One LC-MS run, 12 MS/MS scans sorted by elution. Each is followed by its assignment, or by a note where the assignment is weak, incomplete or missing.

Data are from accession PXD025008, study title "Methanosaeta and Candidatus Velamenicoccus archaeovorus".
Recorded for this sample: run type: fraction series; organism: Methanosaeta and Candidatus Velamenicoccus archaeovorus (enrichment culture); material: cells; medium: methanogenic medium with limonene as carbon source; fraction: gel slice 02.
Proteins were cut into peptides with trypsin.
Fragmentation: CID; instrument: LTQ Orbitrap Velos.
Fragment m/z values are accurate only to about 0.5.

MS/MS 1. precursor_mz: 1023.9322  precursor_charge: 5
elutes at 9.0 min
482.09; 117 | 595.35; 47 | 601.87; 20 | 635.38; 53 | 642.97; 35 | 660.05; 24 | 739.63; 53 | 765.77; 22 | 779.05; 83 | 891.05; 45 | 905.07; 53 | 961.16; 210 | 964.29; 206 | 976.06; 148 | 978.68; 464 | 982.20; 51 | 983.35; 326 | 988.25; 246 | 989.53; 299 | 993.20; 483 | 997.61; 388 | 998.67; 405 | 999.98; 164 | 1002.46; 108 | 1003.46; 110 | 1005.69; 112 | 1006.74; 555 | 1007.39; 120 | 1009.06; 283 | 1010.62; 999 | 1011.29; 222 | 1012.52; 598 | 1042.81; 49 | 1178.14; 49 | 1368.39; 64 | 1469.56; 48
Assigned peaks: nothing assigned
Ranking: no peptide assigned
Measured neutral mass: 5114.625 Da

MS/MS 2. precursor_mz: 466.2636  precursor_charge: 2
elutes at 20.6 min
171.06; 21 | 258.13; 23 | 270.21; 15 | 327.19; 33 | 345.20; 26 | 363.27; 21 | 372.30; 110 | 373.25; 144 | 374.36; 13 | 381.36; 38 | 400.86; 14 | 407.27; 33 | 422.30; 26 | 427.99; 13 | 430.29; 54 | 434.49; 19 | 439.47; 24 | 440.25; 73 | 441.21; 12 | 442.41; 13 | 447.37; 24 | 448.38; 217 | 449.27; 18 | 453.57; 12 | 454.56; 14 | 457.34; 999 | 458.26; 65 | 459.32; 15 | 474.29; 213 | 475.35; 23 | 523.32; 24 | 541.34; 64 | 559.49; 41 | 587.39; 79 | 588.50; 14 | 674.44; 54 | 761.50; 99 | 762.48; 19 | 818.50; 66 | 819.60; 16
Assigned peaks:
171.06	b2
258.13	a3
327.19	y3-H2O
372.30	y7-H2O++
373.25	b4
374.36	b4 isotope
381.36	y7++
457.34	precursor-H2O++
474.29	b5
475.35	b5 isotope
541.34	y5-H2O
559.49	y5
587.39	b6
588.50	b6 isotope
761.50	y7
762.48	y7 isotope
Ranking:
1. AVDSTIIGR - likely, 65%
Measured neutral mass: 930.513 Da

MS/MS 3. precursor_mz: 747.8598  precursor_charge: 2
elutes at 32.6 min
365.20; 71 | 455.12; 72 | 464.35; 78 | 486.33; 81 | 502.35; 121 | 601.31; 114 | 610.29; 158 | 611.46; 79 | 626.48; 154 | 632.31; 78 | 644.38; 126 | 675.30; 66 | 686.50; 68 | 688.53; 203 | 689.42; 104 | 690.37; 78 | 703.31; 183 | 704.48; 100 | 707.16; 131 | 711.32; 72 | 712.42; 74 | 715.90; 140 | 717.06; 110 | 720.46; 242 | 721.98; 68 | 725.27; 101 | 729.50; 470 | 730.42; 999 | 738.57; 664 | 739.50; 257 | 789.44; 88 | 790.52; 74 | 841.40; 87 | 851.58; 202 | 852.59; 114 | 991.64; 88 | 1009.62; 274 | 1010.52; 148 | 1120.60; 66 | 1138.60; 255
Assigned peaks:
486.33	b5
502.35	y5
601.31	y6
626.48	y12++ or b7-H2O
644.38	b7
688.53	y7
689.42	y7 isotope
712.42	y14++
738.57	precursor-H2O++
789.44	b8-H2O
851.58	y8
852.59	y8 isotope
991.64	y10-H2O
1009.62	y10
1010.52	y10 isotope
1120.60	y11-H2O
1138.60	y11
Ranking:
1. AGDIEGTYSVNAAAR - very likely, 95%
Molecular formula: C62H99N19O24
Explained intensity: 43%
Bond coverage: 7 of 14
Measured neutral mass: 1493.705 Da

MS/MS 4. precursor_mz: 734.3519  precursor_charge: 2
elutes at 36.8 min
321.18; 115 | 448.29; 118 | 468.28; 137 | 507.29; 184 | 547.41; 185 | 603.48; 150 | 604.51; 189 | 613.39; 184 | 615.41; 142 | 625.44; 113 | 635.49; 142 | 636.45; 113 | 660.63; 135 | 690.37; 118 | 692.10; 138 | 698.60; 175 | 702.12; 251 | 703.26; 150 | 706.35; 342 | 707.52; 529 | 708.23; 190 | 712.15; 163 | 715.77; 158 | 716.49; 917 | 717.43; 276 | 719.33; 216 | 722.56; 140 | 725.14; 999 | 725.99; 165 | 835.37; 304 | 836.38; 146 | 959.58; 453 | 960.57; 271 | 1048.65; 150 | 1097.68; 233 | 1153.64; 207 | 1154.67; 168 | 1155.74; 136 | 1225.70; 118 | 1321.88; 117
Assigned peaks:
321.18	y3
468.28	b4-H2O
507.29	y5
613.39	y11++
615.41	b5-H2O
635.49	y6
706.35	y7
725.14	precursor-H2O++
835.37	y8
836.38	y8 isotope
1048.65	b9
1097.68	y10
1225.70	y11
Ranking:
1. ELQDFEAQSVSSK - near certain, 99%
Molecular formula: C62H98N16O25
Explained intensity: 35%
Bond coverage: 8 of 12
Measured neutral mass: 1466.689 Da

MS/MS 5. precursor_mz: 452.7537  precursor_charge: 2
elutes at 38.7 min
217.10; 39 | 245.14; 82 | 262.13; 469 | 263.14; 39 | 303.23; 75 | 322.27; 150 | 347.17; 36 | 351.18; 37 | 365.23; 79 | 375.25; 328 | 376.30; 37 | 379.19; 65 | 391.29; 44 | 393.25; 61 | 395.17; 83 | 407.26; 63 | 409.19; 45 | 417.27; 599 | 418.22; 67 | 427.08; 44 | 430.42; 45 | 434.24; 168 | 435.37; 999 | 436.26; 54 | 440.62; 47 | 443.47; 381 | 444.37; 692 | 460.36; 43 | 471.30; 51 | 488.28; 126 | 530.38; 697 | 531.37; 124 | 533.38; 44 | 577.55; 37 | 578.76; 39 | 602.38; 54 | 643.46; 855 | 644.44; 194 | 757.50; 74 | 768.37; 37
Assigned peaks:
245.14	y4++
375.25	y3
376.30	y3 isotope
417.27	b3
418.22	b3 isotope
443.47	precursor-H2O++
471.30	y4-NH3
488.28	y4
530.38	b4
531.37	b4 isotope
Ranking:
1. MERISLR - long shot, 35%
Measured neutral mass: 903.493 Da

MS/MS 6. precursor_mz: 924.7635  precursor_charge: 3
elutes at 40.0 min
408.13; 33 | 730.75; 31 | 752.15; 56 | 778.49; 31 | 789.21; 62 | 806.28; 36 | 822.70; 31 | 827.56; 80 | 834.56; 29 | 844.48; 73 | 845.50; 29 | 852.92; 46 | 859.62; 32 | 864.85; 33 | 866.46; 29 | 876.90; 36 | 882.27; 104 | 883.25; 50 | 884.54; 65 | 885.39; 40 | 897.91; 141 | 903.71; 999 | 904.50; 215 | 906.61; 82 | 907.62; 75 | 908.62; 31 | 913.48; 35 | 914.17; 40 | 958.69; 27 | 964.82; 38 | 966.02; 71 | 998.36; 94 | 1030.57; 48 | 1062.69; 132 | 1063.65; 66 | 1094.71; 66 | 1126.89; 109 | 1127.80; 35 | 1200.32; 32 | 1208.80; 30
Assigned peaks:
408.13	b3
778.49	b6
844.48	y8
845.50	y8 isotope
884.54	y15++
958.69	y9
998.36	y17++
1062.69	y18++
1126.89	y19++
Ranking:
1. YEDIKENITM[Oxidation]REEM[Oxidation]NPTTGIAER - very likely, 90%
Molecular formula: C114H186N32O44S2
Explained intensity: 18%
Bond coverage: 7 of 22
Measured neutral mass: 2771.269 Da

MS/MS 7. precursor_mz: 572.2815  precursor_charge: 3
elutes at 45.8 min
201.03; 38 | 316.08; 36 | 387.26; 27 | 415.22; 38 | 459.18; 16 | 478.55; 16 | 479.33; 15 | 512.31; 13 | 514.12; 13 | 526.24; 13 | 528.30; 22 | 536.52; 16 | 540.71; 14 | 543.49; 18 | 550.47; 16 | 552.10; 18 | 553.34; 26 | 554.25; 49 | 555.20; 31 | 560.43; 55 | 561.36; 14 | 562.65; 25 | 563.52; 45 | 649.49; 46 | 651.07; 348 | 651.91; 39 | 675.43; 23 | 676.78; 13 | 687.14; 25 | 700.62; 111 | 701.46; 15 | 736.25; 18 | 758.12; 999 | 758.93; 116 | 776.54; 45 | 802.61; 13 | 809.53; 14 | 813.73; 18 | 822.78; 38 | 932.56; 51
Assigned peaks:
201.03	b2
316.08	b3
387.26	a4
415.22	b4
651.07	y11++
700.62	y12++
758.12	y13++
Ranking:
1. AEDVYGYTRDELVGK - very likely, 95%
Molecular formula: C75H115N19O27
Explained intensity: 64%
Bond coverage: 3 of 14
Measured neutral mass: 1713.823 Da

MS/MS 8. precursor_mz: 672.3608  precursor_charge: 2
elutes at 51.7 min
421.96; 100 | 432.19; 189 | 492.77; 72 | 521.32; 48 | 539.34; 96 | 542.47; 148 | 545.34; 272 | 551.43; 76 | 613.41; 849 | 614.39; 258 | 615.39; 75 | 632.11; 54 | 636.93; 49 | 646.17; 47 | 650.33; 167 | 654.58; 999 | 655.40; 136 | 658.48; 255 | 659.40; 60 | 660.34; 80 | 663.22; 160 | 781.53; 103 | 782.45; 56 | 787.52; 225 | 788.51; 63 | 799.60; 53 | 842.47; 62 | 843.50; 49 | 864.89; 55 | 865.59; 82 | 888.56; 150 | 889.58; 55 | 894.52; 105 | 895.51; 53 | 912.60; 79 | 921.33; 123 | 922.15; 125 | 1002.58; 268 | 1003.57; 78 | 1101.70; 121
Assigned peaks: nothing assigned
Ranking: no confident match
Measured neutral mass: 1342.707 Da

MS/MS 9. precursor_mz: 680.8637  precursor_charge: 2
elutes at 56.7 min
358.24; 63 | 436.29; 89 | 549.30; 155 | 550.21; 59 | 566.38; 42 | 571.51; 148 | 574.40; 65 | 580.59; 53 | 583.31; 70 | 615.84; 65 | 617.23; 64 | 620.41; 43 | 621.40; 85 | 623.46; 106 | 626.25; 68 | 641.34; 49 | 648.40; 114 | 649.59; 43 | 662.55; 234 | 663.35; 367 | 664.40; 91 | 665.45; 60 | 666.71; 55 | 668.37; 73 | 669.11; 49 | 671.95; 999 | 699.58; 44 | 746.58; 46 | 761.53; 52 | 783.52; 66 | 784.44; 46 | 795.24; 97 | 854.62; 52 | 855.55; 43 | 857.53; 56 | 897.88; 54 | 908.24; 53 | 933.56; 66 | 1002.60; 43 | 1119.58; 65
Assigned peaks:
436.29	y3
549.30	y4
550.21	y4 isotope
583.31	b6-NH3
648.40	y5
649.59	y5 isotope
671.95	precursor-H2O++
761.53	y6
933.56	y8
1119.58	y10
Ranking:
1. QLADGDIVLFNR - very likely, 95%
Molecular formula: C60H97N17O19
Explained intensity: 42%
Bond coverage: 6 of 11
Measured neutral mass: 1359.713 Da

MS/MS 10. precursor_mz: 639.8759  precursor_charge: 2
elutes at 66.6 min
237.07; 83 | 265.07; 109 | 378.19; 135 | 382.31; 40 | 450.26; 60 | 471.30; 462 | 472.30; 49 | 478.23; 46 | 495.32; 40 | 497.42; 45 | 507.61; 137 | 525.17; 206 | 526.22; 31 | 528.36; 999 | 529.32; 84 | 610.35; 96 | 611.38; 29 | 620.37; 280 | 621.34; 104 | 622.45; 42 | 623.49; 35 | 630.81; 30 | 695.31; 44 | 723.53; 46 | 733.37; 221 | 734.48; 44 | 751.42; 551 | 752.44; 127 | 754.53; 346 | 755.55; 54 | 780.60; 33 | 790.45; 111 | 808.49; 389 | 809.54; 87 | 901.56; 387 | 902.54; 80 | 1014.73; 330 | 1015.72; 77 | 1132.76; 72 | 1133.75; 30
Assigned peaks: nothing assigned
Ranking: not identified
Measured neutral mass: 1277.737 Da

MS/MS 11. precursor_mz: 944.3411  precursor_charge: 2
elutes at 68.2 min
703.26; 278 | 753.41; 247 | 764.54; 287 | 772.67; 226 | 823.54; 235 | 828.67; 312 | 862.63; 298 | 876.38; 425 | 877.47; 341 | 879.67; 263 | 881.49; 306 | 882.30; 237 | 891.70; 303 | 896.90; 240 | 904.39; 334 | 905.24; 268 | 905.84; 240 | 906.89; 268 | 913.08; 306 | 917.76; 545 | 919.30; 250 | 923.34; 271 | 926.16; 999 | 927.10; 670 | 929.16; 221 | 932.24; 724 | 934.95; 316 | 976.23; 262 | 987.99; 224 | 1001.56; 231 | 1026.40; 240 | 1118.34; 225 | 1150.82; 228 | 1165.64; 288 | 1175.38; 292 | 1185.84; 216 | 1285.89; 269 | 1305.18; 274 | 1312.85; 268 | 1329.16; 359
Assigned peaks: nothing assigned
Ranking: unknown
Measured neutral mass: 1886.668 Da

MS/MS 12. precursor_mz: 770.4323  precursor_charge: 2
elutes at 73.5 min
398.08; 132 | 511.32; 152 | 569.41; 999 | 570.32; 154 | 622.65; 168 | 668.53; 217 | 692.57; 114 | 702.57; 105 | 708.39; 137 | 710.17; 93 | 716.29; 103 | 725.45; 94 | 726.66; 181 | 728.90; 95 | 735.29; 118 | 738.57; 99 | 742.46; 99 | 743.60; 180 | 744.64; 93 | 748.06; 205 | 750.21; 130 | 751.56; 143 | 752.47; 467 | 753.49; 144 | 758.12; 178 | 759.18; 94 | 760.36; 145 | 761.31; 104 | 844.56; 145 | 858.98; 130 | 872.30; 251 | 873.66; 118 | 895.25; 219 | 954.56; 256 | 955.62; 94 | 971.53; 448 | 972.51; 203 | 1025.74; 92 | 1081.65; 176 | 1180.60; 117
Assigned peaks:
569.41	y5
570.32	y5 isotope
668.53	y6
872.30	b8
954.56	b9-NH3
955.62	b9-NH3 isotope
971.53	b9
972.51	b9 isotope
1081.65	y10
1180.60	y11
Ranking:
1. IMDVGENLVPALLR - very likely, 90%
Molecular formula: C68H118N18O20S
Explained intensity: 41%
Bond coverage: 4 of 13
Measured neutral mass: 1538.850 Da